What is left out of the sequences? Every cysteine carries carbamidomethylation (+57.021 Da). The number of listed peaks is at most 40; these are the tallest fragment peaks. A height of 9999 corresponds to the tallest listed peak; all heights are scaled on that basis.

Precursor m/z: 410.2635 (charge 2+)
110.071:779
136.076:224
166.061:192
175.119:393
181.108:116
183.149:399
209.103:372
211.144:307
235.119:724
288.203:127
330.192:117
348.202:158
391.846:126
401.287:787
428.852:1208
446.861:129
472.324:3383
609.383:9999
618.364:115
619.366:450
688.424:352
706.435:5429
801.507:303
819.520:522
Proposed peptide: LPHAILR
Estimated probability: 99%
Modified residues: none | Theoretical neutral mass: 818.5127 Da | Precursor error: -0.3 ppm | Intensity explained: 88% | Peptide ends: one end was not made by the enzyme
Peak labels: 175.119 (y1) | 288.203 (y2) | 401.287 (y3) | 472.324 (y4) | 609.383 (y5) | 706.435 (y6) | 211.144 (b2) | 348.202 (b3) | 330.192 (b3-H2O) | 183.149 (a2) | 819.520 (precursor) | 181.108 (int(HA-CO)) | 209.103 (int(HA)) | 235.119 (int(PH)) | 110.071 (imm. H)

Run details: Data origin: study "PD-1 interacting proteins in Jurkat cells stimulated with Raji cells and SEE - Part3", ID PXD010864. The specimen is from Homo sapiens. The sample: strain: Jurkat T cells with Raji B cells; material: cell lysate; extract: Strep-Tactin affinity purification of PD-1 complexes. The peptides come from proteins digested with trypsin. The instrument used was Orbitrap Fusion Lumos. Multiply charged fragments may be listed at their singly charged m/z, since the data were charge-deconvoluted.